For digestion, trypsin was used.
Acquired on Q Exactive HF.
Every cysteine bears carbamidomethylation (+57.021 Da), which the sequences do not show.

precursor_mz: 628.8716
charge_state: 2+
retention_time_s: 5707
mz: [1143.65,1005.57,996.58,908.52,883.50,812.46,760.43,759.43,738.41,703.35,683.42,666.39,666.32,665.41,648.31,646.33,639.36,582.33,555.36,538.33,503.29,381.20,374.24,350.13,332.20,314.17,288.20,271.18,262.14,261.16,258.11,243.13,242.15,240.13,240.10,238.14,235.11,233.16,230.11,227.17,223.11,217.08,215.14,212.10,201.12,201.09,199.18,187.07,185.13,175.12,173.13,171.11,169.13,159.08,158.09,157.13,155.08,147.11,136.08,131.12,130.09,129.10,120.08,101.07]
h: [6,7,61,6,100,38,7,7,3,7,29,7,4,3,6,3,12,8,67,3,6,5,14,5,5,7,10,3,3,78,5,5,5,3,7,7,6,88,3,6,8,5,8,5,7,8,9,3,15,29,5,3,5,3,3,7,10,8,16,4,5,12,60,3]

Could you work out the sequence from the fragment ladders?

The precursor is at m/z 628.8716, its charge is 2+, and its neutral mass is 1255.729 Da.

y ions read from the C-terminal end; the starting point is water plus a proton (19.018):
y1 175.12: +156.10 = R
y2 288.20: +113.08 = L/I
y ion 555.36: +267.16 = an unassigned stretch
y ion 683.42: +128.06 = Q
y ion 812.46: +129.04 = E
y ion 883.50: +71.04 = A
y ion 996.58: +113.08 = L/I
y ion 1143.65: +147.07 = F
MH+ minus the last y ion: 113.09 = L/I

b series read N-terminus first; origin at a proton (1.007):
b2 261.16: +260.15 = a gap that may be F + L/I (this step gives no order)
b3 374.24: +113.08 = L/I

Together the steps give LFLAEQ<267.16>LR, with each open stretch written as its mass. Each L may be isoleucine.

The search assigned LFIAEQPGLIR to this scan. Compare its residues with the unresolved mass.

PGL weighs 267.158, for the gap of 267.16.
Calculated mass 1255.729 Da; observed 1255.729 Da.

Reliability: near certain
Identified fragments: 101.07 Imm-Q, 120.08 Imm-F, 155.08 internal PG, 157.13 internal IA-CO, 158.09 y1-NH3, 171.11 internal GL, 175.12 y1, 185.13 internal IA, 199.18 internal LI-CO, 201.09 internal AE, 227.17 internal LI, 230.11 internal EQ-CO, 233.16 a2, 240.10 internal EQ-H2O, 258.11 internal EQ, 261.16 b2, 271.18 y2-NH3, 288.20 y2, 314.17 internal IAE, 332.20 internal FIA, 374.24 b3, 538.33 y5-NH3, 555.36 y5, 666.39 y6-NH3, 683.42 y6, 812.46 y7, 883.50 y8, 996.58 y9, 1143.65 y10